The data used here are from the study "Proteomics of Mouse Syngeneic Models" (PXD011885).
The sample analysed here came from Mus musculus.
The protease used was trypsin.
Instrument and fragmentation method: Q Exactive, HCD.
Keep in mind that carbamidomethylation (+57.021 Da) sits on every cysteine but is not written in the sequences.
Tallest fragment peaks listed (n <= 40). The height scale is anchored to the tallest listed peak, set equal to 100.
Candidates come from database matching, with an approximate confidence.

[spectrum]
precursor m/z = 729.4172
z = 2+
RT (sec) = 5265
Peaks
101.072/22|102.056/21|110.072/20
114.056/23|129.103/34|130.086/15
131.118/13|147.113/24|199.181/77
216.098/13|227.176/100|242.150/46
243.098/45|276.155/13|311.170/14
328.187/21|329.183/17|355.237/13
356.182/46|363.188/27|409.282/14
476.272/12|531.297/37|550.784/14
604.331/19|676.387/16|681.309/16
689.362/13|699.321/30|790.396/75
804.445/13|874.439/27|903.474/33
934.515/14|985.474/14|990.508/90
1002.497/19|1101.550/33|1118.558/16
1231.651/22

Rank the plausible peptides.
LLLQSIGETNIEK
ID confidence: 0.99
Other candidates: none found

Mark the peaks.
227.176  b2
990.508  y9
199.181  a2
790.396  y7
242.150  int LQ
129.103  y1-H2O
1101.550  y10-NH3
903.474  y8
147.113  y1
1231.651  y11
101.072  imm(Q)
102.056  imm(E)
604.331  y5
329.183  int LQS
1118.558  y10
130.086  y1-NH3
550.784  y10-H2O²⁺
311.170  int LQS-H2O
276.155  y2
216.098  int QS
355.237  int LLQ
Likely interfering peptide: HQQASFPSQEELQTVISEK/3 at m/z 729.37, with y3 363.188, y4 476.272, y6 676.387, b6 699.321, y7 804.445